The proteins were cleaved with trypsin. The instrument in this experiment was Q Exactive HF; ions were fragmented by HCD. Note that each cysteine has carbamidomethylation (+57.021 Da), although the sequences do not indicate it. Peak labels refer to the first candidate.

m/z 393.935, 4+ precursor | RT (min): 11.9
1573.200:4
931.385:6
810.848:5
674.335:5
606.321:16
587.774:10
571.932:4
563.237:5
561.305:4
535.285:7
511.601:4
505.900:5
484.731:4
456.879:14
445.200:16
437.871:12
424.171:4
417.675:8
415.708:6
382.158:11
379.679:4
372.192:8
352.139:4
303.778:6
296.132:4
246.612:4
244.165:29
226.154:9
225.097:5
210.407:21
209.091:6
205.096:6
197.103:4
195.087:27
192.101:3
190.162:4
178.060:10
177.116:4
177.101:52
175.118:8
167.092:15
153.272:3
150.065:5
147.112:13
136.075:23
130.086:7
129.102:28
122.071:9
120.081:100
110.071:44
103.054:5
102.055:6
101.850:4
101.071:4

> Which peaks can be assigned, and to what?
147.112 (y1 +K); 244.165 (y2 +P); 535.285 (y4 +YQ); 606.321 (y5 +A); 372.192 (y6²⁺ +H); 415.708 (y7²⁺ +S); 587.774 (y11²⁺); 437.871 (y12³⁺ +H); 456.879 (y13³⁺ +G); 505.900 (y14³⁺ +F); 379.679 (y14⁴⁺); 205.096 (b2 +GF); 129.102 (y1-H2O); 130.086 (y1-NH3); 226.154 (y2-H2O); 177.101 (a2); 167.092 (GH-CO internal); 195.087 (GH internal); 197.103 (SH-CO internal); 225.097 (SH internal); 296.132 (SHA internal); 101.071 (imm Q); 102.055 (imm E); 110.071 (imm H); 120.081 (imm F); 136.075 (imm Y)

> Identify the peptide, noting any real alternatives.
GFGHGGTESHAYQPK
Confidence in the match: 0.99